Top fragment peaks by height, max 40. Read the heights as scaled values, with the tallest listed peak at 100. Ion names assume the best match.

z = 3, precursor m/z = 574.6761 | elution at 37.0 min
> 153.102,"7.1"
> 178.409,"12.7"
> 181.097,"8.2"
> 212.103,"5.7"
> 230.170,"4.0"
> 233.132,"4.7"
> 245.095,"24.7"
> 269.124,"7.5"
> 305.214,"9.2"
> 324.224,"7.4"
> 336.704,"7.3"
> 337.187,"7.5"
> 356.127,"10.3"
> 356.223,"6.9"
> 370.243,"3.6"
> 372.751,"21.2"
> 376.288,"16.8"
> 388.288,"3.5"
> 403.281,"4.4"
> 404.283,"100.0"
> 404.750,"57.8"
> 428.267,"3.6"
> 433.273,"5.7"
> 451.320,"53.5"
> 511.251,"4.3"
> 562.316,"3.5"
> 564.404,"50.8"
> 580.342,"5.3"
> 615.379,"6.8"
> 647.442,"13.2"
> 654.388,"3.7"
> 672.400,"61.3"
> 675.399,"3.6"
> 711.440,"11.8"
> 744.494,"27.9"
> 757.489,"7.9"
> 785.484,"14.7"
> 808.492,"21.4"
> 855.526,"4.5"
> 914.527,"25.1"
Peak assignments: 451.320 -> y_1 +K[+304.2071]; 564.404 -> y_2 +L; 711.440 -> y_3 +M[+15.9949]; 356.223 -> y_3 2+; 808.492 -> y_4 +P; 404.750 -> y_4 2+; 404.283 -> b_1 +[+304.2071]-V; 615.379 -> b_3 +PN; 672.400 -> b_4 +G; 785.484 -> b_5 +I; 914.527 -> b_6 +E; 647.442 -> y_3-CH4SO; 324.224 -> y_3-CH4SO 2+; 744.494 -> y_4-CH4SO; 372.751 -> y_4-CH4SO 2+; 654.388 -> b_4-H2O; 376.288 -> a_1; 757.489 -> a_5; 212.103 -> int. PN; 245.095 -> int. PM[+15.9949]; 269.124 -> int. PNG; 511.251 -> int. PNGIE; 305.214 -> cleaved tag
Hits:
1) [+304.2071]-VPNGIEPM[+15.9949]LK[+304.2071] (very high, 99%)
Mods: a TMTpro tag on the N-terminus, oxidation on M8 and a TMTpro tag on K10
Elemental formula: C65[13C]14H134N14[15N]4O21S
Theoretical neutral mass: 1721.0043 Da
Matched intensity: 85%
Cleavages seen: 8 of 9
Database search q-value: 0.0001
Protein: Cullin-5 (CUL5, Q93034)
Species: Homo sapiens
Neutral mass: 1721.006 Da

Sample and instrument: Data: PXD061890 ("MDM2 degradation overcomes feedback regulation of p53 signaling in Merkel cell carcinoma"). Sampled organism(s): Homo sapiens. For digestion, trypsin was used. MS/MS on Orbitrap Fusion Lumos, fragmentation by HCD.